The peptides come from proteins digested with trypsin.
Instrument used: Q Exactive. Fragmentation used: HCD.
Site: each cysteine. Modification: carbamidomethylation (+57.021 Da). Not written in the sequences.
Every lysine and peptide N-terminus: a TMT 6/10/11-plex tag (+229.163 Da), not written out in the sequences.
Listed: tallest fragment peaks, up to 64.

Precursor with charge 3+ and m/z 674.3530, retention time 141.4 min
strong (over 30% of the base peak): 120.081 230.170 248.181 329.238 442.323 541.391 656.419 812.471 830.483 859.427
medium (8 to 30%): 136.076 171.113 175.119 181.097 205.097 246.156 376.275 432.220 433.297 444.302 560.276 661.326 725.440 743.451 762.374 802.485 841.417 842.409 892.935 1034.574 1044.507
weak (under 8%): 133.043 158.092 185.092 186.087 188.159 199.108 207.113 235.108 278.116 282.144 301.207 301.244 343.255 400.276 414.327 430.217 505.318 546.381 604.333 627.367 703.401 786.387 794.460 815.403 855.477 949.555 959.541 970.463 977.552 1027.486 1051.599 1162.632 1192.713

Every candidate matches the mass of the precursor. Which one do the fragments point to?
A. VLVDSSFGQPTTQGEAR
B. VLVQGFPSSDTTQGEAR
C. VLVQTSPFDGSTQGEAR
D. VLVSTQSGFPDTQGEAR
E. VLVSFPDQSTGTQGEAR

Answer: A, VLVDSSFGQPTTQGEAR. Match counts for b and y ions: 18 for A, 9 for B, 8 for C, 8 for D and 8 for E.

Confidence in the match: 0.99
Identified fragments:
859.43	y8
120.08	imm F
812.47	b6-H2O
230.17	tag ion
656.42	b4
442.32	b2
830.48	b6
541.39	b3
329.24	b1
246.16	y2
743.45	b5
661.33	y6
762.37	y7
725.44	b5-H2O
175.12	y1
432.22	y4
802.49	a6
841.42	y8-H2O
560.28	y5
171.11	internal-PT-CO
205.10	internal-FG
1044.51	y10
181.10	internal-PT-H2O
1034.57	b8
301.24	a1
1027.49	y10-NH3
207.11	internal-SF-CO
199.11	internal-PT
430.22	y8^2+
235.11	internal-SF
158.09	y1-NH3
186.09	internal-GQ
949.56	a7
1162.63	b9
970.46	y9-NH3
959.54	b7-H2O
977.55	b7
414.33	a2